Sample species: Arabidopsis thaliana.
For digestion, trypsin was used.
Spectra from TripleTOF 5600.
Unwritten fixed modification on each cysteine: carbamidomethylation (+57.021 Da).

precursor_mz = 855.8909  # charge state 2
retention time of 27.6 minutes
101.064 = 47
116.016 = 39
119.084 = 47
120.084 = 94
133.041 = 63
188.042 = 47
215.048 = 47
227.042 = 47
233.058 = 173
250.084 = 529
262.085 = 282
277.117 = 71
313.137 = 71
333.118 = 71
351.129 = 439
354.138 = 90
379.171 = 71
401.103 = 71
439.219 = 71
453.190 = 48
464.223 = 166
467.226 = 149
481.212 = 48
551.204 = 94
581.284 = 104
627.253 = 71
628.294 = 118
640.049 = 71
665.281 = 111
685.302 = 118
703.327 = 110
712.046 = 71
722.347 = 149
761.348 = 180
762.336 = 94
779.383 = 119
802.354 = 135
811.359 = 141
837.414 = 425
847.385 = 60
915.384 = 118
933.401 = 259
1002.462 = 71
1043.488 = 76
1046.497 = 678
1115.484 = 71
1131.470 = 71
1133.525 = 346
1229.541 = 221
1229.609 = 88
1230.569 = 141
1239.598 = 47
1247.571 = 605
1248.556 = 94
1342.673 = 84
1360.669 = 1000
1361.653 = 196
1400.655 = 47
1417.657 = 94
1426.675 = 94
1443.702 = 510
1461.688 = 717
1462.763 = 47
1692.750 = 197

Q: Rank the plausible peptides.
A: GFFEVTHDISNLTCA, 99%

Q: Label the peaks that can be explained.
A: 133.04 Imm-C(cam), 250.08 y2, 262.09 internal TC, 277.12 internal FE, 333.12 y3-H2O, 351.13 y3, 354.14 internal THD, 464.22 y4, 481.21 b4, 665.28 y6, 722.35 b13-H2O^2, 761.35 y7-NH3, 802.35 b14-H2O^2, 811.36 b14^2, 847.39 parent-NH3^2, 915.38 b8-H2O, 933.40 b8, 1046.50 b9, 1133.53 b10, 1229.54 b11-H2O, 1230.57 y11, 1247.57 b11, 1360.67 b12, 1443.70 b13-H2O, 1461.69 b13

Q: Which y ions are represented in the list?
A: y2, y3, y4, y6 and y11.

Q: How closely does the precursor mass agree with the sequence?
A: The theoretical value, m/z 855.8932, yields a relative error of -2.7 ppm.